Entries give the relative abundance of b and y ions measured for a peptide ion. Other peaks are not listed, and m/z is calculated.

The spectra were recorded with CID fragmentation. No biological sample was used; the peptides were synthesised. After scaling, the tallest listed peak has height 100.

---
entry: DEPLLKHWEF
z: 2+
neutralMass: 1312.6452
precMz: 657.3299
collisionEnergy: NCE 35
mz: [245.077, 342.130, 455.214, 481.208, 486.769, 510.269, 535.295, 568.298, 574.790, 599.816, 618.267, 746.362, 833.452, 859.446, 972.530, 1019.531, 1069.583]
int: [4, 3, 4, 4, 1, 4, 100, 6, 39, 14, 7, 13, 1, 11, 3, 7, 9]
label: ["b(2)", "b(3)", "b(4)", "y(3)", "y(7)++", "b(8)++", "y(8)++", "b(5)", "b(9)++", "y(9)++", "y(4)", "y(5)", "b(7)", "y(6)", "y(7)", "b(8)", "y(8)"]

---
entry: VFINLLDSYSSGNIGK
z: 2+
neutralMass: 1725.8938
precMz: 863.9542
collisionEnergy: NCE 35
mz: [247.144, 317.218, 360.228, 431.261, 456.725, 474.271, 488.283, 570.780, 575.315, 587.355, 627.322, 662.347, 684.344, 700.439, 740.886, 814.420, 815.466, 825.410, 902.498, 912.442, 1027.469, 1065.562, 1140.553, 1152.594, 1239.626, 1253.637, 1296.647, 1367.680, 1410.690, 1480.764, 1523.774, 1580.796]
int: [1, 8, 6, 5, 2, 12, 29, 16, 28, 30, 1, 55, 6, 31, 12, 5, 22, 33, 9, 43, 100, 20, 88, 8, 3, 11, 3, 23, 7, 8, 29, 3]
label: ["b(2)", "y(3)", "b(3)", "y(4)", "y(9)++", "b(4)", "y(5)", "y(11)++", "y(6)", "b(5)", "y(12)++", "y(7)", "y(13)++", "b(6)", "y(14)++", "y(15)++", "b(7)", "y(8)", "b(8)", "y(9)", "y(10)", "b(9)", "y(11)", "b(10)", "b(11)", "y(12)", "b(12)", "y(13)", "b(13)", "y(14)", "b(14)", "b(15)"]

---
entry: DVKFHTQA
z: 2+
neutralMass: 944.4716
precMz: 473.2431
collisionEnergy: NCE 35
mz: [215.103, 218.114, 228.614, 302.148, 314.166, 319.161, 343.198, 366.195, 415.730, 428.719, 456.220, 490.266, 603.289, 627.325, 728.373, 731.383]
int: [13, 5, 1, 4, 1, 8, 5, 36, 100, 35, 67, 3, 14, 28, 14, 23]
label: ["b(2)", "y(2)", "y(4)++", "y(5)++", "b(5)++", "y(3)", "b(3)", "y(6)++", "y(7)++", "b(7)++", "y(4)", "b(4)", "y(5)", "b(5)", "b(6)", "y(6)"]

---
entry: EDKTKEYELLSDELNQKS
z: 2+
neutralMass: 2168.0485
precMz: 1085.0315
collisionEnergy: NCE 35
mz: [362.203, 373.172, 474.219, 476.246, 589.330, 602.314, 668.835, 718.373, 719.857, 731.357, 784.378, 833.400, 847.412, 848.425, 894.420, 898.949, 904.433, 920.432, 962.997, 968.463, 1020.510, 1023.463, 1032.510, 1033.516, 1136.547, 1146.600, 1249.631, 1275.643, 1336.663, 1438.706, 1451.690, 1567.749, 1580.733, 1693.817, 1695.844, 1796.891, 1807.860, 1935.918]
int: [2, 2, 4, 9, 9, 5, 2, 42, 17, 5, 2, 17, 2, 2, 10, 3, 6, 71, 84, 14, 17, 100, 89, 50, 26, 27, 51, 18, 13, 24, 31, 17, 8, 10, 11, 4, 5, 3]
label: ["y(3)", "b(3)", "b(4)", "y(4)", "y(5)", "b(5)", "b(11)++", "y(6)", "y(12)++", "b(6)", "y(13)++", "y(7)", "b(14)++", "y(14)++", "b(7)", "y(15)++", "b(15)++", "y(8)", "y(16)++", "b(16)++", "y(17)++", "b(8)", "b(17)++", "y(9)", "b(9)", "y(10)", "b(10)", "y(11)", "b(11)", "y(12)", "b(12)", "y(13)", "b(13)", "b(14)", "y(14)", "y(15)", "b(15)", "b(16)"]

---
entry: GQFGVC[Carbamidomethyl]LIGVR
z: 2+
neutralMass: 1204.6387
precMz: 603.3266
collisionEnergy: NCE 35
mz: [175.119, 186.087, 274.187, 331.209, 333.156, 390.177, 408.742, 444.293, 489.246, 510.787, 557.377, 574.816, 649.276, 717.408, 762.360, 816.476, 873.497, 875.444, 932.466, 1020.566, 1031.534]
int: [6, 12, 6, 67, 15, 5, 2, 31, 34, 100, 20, 21, 6, 90, 13, 17, 64, 49, 6, 56, 24]
label: ["y(1)", "b(2)", "y(2)", "y(3)", "b(3)", "b(4)", "y(7)++", "y(4)", "b(5)", "y(9)++", "y(5)", "y(10)++", "b(6)", "y(6)", "b(7)", "y(7)", "y(8)", "b(8)", "b(9)", "y(9)", "b(10)"]

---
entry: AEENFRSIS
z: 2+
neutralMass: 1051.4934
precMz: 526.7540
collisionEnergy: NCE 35
mz: [201.087, 219.134, 306.166, 330.130, 374.175, 417.691, 426.714, 444.173, 462.267, 474.233, 491.235, 591.241, 609.336, 723.378, 747.342, 834.374, 852.421, 947.458]
int: [15, 2, 1, 5, 2, 4, 6, 4, 10, 100, 3, 4, 7, 11, 10, 10, 19, 7]
label: ["b(2)", "y(2)", "y(3)", "b(3)", "b(6)++", "b(7)++", "y(7)++", "b(4)", "y(4)", "b(8)++", "y(8)++", "b(5)", "y(5)", "y(6)", "b(6)", "b(7)", "y(7)", "b(8)"]

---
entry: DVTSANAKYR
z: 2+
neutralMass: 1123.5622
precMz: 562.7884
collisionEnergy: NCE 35
mz: [175.119, 215.103, 316.150, 326.182, 338.182, 361.701, 405.217, 455.741, 466.277, 474.219, 505.275, 537.314, 651.357, 659.299, 722.394, 809.426, 910.474, 950.458]
int: [2, 9, 5, 2, 11, 5, 19, 100, 9, 1, 26, 11, 27, 3, 21, 27, 29, 2]
label: ["y(1)", "b(2)", "b(3)", "y(5)++", "y(2)", "y(6)++", "y(7)++", "y(8)++", "y(3)", "b(5)", "y(9)++", "y(4)", "y(5)", "b(7)", "y(6)", "y(7)", "y(8)", "b(9)"]

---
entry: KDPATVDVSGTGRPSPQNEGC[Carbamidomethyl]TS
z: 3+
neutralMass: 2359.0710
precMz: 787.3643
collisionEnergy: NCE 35
mz: [367.128, 424.150, 513.267, 536.269, 553.192, 612.335, 616.770, 642.831, 645.281, 667.235, 691.357, 695.804, 724.315, 727.362, 734.873, 767.831, 817.365, 826.430, 847.429, 874.879, 892.346, 904.450, 913.463, 924.413, 968.972, 970.484, 974.937, 997.482, 1058.982, 1071.532, 1076.431, 1077.498, 1116.495, 1128.553, 1232.532]
int: [2, 4, 2, 2, 8, 4, 8, 100, 12, 16, 4, 8, 4, 10, 67, 8, 4, 4, 24, 8, 20, 16, 6, 2, 73, 16, 4, 47, 12, 4, 29, 84, 2, 8, 4]
label: ["y(3)", "y(4)", "b(5)", "b(11)++", "y(5)", "b(6)", "y(11)++", "b(13)++", "y(12)++", "y(6)", "b(14)++", "y(13)++", "y(14)++", "b(7)", "b(15)++", "y(15)++", "y(16)++", "b(8)", "b(17)++", "y(17)++", "y(8)", "b(18)++", "b(9)", "y(18)++", "b(19)++", "b(10)", "y(19)++", "b(20)++", "y(21)++", "b(11)", "y(10)", "b(21)++", "y(22)++", "b(12)", "y(11)"]

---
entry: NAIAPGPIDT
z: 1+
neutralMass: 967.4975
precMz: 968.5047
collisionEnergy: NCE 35
mz: [445.229, 502.251, 599.304, 670.341, 734.420, 783.425, 849.446]
int: [3, 1, 100, 33, 5, 2, 7]
label: ["y(4)", "y(5)", "y(6)", "y(7)", "b(8)", "y(8)", "b(9)"]

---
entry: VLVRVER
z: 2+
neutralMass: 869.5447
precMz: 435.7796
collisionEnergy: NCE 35
mz: [175.119, 213.160, 280.169, 304.162, 312.228, 329.703, 348.724, 386.245, 403.230, 468.329, 559.331, 567.398, 658.399, 696.440]
int: [49, 20, 2, 4, 3, 11, 1, 10, 23, 12, 1, 6, 5, 100]
label: ["y(1)", "b(2)", "y(4)++", "y(2)", "b(3)", "y(5)++", "b(6)++", "y(6)++", "y(3)", "b(4)", "y(4)", "b(5)", "y(5)", "b(6)"]

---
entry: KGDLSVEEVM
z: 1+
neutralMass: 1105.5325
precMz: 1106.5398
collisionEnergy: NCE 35
mz: [414.235, 501.267, 600.335, 693.312, 729.378, 806.396, 858.420, 921.423, 957.489, 978.445]
int: [2, 2, 10, 1, 16, 2, 30, 4, 100, 1]
label: ["b(4)", "b(5)", "b(6)", "y(6)", "b(7)", "y(7)", "b(8)", "y(8)", "b(9)", "y(9)"]